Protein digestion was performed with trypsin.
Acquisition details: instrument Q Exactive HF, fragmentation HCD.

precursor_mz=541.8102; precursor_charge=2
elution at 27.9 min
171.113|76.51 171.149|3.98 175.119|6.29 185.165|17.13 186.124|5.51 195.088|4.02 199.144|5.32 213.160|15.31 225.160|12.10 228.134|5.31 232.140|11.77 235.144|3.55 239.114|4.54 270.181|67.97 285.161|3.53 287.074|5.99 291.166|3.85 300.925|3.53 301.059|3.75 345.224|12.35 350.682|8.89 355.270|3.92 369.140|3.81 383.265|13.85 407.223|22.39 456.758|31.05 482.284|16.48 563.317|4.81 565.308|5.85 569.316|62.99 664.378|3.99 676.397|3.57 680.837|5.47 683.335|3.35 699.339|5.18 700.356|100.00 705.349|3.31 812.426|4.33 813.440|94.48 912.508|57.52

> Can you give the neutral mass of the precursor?
1081.606 Da; that is (m/z − 1.00728) times 2.

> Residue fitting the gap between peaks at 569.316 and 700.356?
The difference is 131.040, which corresponds to methionine (M), residue mass 131.040.

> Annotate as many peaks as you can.
y1 175.119, y2 232.140, y3 345.224, y4 482.284, y5 569.316, y5^2+ 285.161, y6 700.356, y6^2+ 350.682, y7 813.440, y7^2+ 407.223, y8 912.508, y8^2+ 456.758, b2 171.113, b3 270.181, b4 383.265, y6-NH3 683.335, a4 355.270, int(VV-CO) 171.149, int(VL-CO) 185.165, int(VV) 199.144, int(VL) 213.160

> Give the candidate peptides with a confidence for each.
AVVLMSHLGR, 0.99

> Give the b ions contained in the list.
b2, b3 and b4.

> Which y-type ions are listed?
y1, y2, y3, y4, y5, y6, y7 and y8.

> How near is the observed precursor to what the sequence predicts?
Theoretical m/z 541.8106; mass error -0.7 ppm.